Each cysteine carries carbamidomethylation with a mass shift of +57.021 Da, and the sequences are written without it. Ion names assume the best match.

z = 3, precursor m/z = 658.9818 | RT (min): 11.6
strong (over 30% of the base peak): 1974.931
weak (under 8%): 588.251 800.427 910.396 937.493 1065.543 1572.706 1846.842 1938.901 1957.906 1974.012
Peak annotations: y9 = 910.396, y11++ +HQ = 588.251, y17 = 1846.842, b7 = 800.427, b8 +H = 937.493, b9 +Q = 1065.543, precursor = 1974.931
Best match: KGDTVWLHQSDGSCISGK (60%)
Observed mass: 1973.924 Da

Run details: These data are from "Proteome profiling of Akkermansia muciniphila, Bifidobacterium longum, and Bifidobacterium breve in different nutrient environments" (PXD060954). The biological material was derived from Akkermansia muciniphila ATCC BAA-835. Recorded for this sample: strain: ATCC BAA-835; treatment: monoculture; medium: BHI base medium; material: cell pellet; time: 24 h. Proteolysis: trypsin. Spectra from timsTOF Pro.